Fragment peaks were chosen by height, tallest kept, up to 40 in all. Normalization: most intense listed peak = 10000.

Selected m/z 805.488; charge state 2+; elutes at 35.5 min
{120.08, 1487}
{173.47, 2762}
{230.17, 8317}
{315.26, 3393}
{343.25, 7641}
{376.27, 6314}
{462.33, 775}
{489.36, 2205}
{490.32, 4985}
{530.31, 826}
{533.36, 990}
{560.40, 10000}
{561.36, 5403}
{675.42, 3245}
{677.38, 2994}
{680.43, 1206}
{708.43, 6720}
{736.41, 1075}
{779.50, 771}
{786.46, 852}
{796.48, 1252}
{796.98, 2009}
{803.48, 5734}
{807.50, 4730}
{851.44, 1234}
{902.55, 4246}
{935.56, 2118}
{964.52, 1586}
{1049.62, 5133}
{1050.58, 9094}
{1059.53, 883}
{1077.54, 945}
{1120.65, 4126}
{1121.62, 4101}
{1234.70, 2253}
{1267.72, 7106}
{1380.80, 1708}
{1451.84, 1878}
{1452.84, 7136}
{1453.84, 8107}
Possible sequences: {"[TMT6plex]-LFAFVQDALK[TMT6plex]": "very strong, 99%"}
Theoretical neutral mass: 1608.9645 Da; Explained intensity: 79%; Cleavages seen: 9 of 9; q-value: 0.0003; Source protein: coproporphyrinogen oxidase (CTHT_0005000, G0RY10); Location: 234-243; Taxon: Chaetomium thermophilum; Stretches of unproven order: none
Peak identities:
ion	m/z
y1	376.27
y2	489.36
y3	560.40
y4	675.42
y5	803.48
y6	902.55
y7	1049.62
y8	1120.65
y9	1267.72
b1	343.25
b2	490.32
b3	561.36
b4	708.43
b5	807.50
b6	935.56
b7	1050.58
b8	1121.62
b9	1234.70
y5-NH3	786.46
a1	315.26
a2	462.33
a3	533.36
a4	680.43
a5	779.50
parent-H2O^2+	796.48
parent-NH3^2+	796.98
F immonium	120.08
intact tag	230.17

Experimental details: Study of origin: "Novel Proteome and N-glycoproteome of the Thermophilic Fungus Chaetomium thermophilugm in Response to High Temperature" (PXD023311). Sample origin: Thermochaetoides thermophila. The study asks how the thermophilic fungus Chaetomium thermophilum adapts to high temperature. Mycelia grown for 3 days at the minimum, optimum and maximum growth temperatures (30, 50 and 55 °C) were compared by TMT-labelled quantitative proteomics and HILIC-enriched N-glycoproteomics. Sample details: strain: CGMCC 3.17990; material: mycelium; medium: CCM medium; time: 3 days growth; temperature: 30, 50 and 55 °C mixed in one TMT set; fraction: 8. The protein sample was treated with trypsin for digestion. Instrument and fragmentation method: Q Exactive Plus, HCD.